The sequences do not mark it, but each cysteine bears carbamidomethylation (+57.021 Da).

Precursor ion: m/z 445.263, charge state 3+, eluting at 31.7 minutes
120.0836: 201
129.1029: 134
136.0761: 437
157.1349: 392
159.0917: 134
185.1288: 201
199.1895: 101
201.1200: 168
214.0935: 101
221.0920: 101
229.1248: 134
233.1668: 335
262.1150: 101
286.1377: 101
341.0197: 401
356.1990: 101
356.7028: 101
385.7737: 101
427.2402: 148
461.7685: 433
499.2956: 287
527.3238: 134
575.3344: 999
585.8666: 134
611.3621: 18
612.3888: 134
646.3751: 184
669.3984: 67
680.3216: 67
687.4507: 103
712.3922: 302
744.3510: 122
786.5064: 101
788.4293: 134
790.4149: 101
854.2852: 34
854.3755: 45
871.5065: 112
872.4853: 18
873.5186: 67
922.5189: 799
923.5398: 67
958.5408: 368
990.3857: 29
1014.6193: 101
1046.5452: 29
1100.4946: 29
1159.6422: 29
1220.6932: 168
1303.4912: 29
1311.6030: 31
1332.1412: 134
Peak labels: y5 at 575.3344, y6 +H at 712.3922, y6²⁺ at 356.7028, y8 +PI at 922.5189, y8²⁺ at 461.7685, y12 at 1220.6932, b2 +LA at 185.1288, a2 at 157.1349, immonium F at 120.0836
Putative peptide: LAGGIPIHPGFVR (prob. 99%)
Modified residues: none | Theoretical neutral mass: 1332.7666 Da | Explained intensity: 40% | Cleavages seen: 5 of 12 | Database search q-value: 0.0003 | Taxon: Cucumis melo | Observed mass: 1332.767 Da | Residues the ladder does not order: G3-I5, P6-I7, P9-R13

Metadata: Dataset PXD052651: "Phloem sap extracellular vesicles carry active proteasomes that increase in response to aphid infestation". Sample from Cucumis melo var. momordica. Sample conditions: material: phloem sap extracellular vesicles. The protease here was trypsin. Instrument: TripleTOF 5600.